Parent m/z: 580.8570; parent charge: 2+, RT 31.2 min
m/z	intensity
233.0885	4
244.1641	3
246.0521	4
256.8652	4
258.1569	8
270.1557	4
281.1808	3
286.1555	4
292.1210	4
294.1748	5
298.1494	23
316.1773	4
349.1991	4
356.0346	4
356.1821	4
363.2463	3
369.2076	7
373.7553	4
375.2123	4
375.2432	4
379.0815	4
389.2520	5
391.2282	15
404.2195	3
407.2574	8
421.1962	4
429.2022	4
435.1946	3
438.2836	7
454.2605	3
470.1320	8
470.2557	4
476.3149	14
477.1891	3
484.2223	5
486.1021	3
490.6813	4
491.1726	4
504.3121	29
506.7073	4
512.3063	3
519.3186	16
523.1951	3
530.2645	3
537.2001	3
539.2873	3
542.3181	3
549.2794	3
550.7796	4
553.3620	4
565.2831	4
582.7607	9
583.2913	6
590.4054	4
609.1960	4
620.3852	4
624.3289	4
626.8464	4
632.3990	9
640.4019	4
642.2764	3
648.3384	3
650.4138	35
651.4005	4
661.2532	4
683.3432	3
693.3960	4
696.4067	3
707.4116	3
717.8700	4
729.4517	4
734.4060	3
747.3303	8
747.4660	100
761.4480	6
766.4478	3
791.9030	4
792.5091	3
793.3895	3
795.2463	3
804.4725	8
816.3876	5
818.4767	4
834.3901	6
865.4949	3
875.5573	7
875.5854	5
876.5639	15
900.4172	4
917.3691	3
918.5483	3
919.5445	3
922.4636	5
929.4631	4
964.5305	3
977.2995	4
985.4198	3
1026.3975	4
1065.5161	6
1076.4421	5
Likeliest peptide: VWKPPPVIPK (0.99)
Molecular formula: C59H93N13O11 | Calculated mass: 1159.7118 Da | Bond coverage: 6 of 9 | Termini: one end was not made by the enzyme | Residues whose order the peaks leave open: V1-W2, P6-V7, P9-K10
Peak annotations: 244.16 [y2+], 258.16 [a2+], 286.16 [b2+], 294.17 [internal PPV], 391.23 [internal PPPV], 407.26 [internal PPVI], 438.28 [y8++], 504.31 [internal PPPVI], 553.36 [y5+], 650.41 [y6+], 747.47 [y7+], 804.47 [b7+], 875.56 [y8+]

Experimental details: Sample details: organism: Macaca fascicularis; material: sperm. The proteins underwent trypsin digestion. Instrument of acquisition: timsTOF Pro.